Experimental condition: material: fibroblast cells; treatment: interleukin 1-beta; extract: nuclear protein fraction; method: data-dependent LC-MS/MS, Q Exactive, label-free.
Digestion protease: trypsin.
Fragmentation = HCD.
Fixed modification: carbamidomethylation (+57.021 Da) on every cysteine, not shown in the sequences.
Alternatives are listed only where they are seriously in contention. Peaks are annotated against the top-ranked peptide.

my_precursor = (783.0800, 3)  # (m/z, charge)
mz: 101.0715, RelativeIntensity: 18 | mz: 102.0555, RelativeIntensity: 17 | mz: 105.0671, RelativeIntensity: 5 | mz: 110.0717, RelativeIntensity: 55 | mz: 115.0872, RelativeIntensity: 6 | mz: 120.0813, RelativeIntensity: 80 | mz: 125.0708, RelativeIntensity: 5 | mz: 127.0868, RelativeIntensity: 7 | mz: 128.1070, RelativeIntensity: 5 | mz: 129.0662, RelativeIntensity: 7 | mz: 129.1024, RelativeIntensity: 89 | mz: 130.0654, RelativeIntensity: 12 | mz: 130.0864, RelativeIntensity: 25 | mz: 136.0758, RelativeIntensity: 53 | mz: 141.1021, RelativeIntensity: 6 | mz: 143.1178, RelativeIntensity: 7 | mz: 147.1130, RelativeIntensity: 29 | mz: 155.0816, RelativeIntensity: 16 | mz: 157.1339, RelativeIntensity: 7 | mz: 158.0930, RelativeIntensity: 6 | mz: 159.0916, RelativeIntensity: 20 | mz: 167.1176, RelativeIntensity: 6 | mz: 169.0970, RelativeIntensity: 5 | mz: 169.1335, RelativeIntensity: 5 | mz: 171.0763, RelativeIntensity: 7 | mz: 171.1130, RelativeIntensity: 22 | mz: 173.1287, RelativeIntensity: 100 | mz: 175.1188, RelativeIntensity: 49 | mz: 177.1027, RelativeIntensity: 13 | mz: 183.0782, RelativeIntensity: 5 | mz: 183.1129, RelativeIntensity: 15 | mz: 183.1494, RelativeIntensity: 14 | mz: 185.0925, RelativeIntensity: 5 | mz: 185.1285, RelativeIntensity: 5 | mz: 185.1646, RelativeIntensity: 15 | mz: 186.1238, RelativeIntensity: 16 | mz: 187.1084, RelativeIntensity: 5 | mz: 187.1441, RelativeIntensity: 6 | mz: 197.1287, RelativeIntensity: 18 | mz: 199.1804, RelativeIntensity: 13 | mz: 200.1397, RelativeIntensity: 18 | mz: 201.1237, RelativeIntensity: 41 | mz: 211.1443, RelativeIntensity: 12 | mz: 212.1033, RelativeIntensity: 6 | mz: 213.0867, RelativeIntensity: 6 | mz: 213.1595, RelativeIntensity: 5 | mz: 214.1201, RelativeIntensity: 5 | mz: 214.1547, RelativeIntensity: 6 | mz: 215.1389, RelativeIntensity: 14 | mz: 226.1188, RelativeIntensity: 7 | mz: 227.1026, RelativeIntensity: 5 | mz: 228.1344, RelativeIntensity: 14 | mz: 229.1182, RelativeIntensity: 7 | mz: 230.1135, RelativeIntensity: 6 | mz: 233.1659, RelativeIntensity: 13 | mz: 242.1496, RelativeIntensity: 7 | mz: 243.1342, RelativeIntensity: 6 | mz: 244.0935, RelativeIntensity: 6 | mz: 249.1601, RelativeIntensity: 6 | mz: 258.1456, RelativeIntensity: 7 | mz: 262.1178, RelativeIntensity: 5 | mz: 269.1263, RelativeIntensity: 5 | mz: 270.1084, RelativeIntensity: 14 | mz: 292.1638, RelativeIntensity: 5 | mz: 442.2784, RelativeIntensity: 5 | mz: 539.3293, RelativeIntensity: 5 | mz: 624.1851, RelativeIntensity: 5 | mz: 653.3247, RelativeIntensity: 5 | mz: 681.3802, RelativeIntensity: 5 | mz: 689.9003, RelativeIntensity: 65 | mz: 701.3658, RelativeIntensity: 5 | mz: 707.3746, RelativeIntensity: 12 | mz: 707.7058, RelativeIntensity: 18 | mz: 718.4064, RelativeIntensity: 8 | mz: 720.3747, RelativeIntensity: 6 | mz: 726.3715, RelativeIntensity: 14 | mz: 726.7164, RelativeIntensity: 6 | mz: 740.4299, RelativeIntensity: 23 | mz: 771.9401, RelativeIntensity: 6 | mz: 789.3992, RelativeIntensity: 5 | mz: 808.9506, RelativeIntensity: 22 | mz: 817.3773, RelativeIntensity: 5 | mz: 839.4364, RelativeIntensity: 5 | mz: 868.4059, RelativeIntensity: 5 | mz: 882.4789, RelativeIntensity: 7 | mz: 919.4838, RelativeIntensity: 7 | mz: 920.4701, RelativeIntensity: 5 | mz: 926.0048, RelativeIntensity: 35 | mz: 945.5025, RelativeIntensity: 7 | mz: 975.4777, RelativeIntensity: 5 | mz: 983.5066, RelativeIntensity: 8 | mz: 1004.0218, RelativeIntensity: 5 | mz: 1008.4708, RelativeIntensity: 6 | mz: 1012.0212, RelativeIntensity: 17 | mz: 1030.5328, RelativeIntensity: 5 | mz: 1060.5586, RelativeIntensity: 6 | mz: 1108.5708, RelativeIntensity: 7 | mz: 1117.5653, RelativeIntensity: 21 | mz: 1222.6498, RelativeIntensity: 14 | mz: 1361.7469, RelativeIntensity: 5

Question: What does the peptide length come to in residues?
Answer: Peptide length = 22 residues.

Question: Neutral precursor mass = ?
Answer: The m/z less the proton mass (1.00728), all multiplied by 3, is 2346.218 Da.

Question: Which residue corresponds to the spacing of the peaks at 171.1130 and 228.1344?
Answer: Gap of 57.0214 observed, consistent with residue mass 57.0215 for glycine (G).

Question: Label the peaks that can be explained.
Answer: 175.1188: y1; 689.9003: y12 2+; 740.4299: y13 2+; 808.9506: y14 2+; 882.4789: y15 2+; 926.0048: y16 2+; 983.5066: y17 2+; 1012.0212: y18 2+; 1060.5586: y19 2+; 707.3746: y19 3+; 1117.5653: y21 2+; 171.1130: b2; 228.1344: b3; 868.4059: b9; 1030.5328: b20 2+; 158.0930: y1-NH3; 1361.7469: y12-NH3; 681.3802: y12-NH3 2+; 1108.5708: y21-H2O 2+; 143.1178: a2; 200.1397: a3; 212.1033: GGP internal; 269.1263: GGPG internal; 270.1084: PGD internal; 110.0717: immonium H; 120.0813: immonium F; 159.0916: immonium W; 707.7058: y19 3+ 13C

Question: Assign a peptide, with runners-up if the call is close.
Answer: LGGPGDSFHTPPRSPLSWGLLR
Match probability: 99%